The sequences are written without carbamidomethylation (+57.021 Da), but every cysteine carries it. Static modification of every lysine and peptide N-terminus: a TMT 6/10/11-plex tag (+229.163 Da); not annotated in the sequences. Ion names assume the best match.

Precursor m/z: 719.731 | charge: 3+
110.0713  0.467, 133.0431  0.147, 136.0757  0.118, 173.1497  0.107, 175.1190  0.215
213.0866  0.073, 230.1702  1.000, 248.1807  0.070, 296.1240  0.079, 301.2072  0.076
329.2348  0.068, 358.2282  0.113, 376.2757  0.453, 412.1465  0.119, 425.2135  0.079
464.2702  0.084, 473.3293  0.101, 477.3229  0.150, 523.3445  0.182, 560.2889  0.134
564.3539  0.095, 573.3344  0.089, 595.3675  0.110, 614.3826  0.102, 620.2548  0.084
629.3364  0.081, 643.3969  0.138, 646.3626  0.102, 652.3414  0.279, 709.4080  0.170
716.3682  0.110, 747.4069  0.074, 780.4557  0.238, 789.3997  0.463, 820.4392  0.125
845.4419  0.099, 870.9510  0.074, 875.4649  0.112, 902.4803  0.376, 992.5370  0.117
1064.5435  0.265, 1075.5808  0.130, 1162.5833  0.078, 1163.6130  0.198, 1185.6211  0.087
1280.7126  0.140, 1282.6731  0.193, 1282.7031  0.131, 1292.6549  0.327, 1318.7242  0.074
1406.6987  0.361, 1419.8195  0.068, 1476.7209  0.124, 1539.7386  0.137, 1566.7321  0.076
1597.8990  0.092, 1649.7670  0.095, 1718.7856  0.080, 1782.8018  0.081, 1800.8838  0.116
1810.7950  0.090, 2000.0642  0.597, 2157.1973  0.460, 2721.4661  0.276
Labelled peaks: 376.2757: y1 +K | 523.3445: y2 +F | 1597.8990: y9 | 560.2889: b3 +NTD | 230.1702: tag ion
Candidate: NTDSPEFKEQFK (prob. 0.90)
Molecular formula: C89[13C]12H156N19[15N]3O29; Monoisotopic mass: 2156.1722 Da; Protein: Coiled-coil and C2 domain-containing protein 1A (CC2D1A, Q6P1N0); Position in protein: 704-715; Species: Homo sapiens

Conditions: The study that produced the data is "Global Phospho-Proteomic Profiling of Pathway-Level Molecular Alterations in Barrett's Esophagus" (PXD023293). The biological material was derived from Homo sapiens. The digesting enzyme was trypsin. Instrument for these spectra: Q Exactive HF-X. Fragments with a clear isotope pattern were recalculated as singly charged ions.